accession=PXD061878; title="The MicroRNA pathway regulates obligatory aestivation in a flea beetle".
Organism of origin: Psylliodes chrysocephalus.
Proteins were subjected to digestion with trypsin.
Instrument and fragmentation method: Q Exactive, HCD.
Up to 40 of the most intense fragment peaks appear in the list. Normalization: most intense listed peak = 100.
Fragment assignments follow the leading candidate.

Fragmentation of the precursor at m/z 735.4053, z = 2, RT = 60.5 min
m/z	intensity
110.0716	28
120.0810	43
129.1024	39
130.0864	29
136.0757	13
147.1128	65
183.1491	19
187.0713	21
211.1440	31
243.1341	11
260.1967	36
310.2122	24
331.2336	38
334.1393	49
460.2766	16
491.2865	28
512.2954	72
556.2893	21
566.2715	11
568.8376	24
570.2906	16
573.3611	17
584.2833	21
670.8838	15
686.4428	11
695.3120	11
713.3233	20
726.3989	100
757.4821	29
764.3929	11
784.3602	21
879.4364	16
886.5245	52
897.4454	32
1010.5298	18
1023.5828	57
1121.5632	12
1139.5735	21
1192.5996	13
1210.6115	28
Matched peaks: imm H = 110.0716, imm F = 120.0810, y_1-H2O = 129.1024, y_1-NH3 = 130.0864, y_1 = 147.1128, b_2 = 187.0713, int. LE = 243.1341, y_2 = 260.1967, y_3 = 331.2336, b_3 = 334.1393, y_4 = 460.2766, y_9(2+) = 512.2954, a_5 = 556.2893, b_5-H2O = 566.2715, y_10(2+) = 568.8376, b_10(2+) = 570.2906, y_5 = 573.3611, b_5 = 584.2833, y_12(2+) = 670.8838, y_6 = 686.4428, b_6-H2O = 695.3120, b_6 = 713.3233, parent-H2O(2+) = 726.3989, y_7 = 757.4821, b_7 = 784.3602, b_8-H2O = 879.4364, y_8 = 886.5245, b_8 = 897.4454, b_9 = 1010.5298, y_9 = 1023.5828, b_10-H2O = 1121.5632, b_10 = 1139.5735, b_11-H2O = 1192.5996, b_11 = 1210.6115
Rank 1: EGFLHEAILEALK
Probability: 99%
Other possibilities: nothing close
Formula: C68H108N16O20
Error: +2.4 ppm
Matched intensity: 89%
Backbone bonds with an ion: 12 of 12
Residues the ladder does not order: none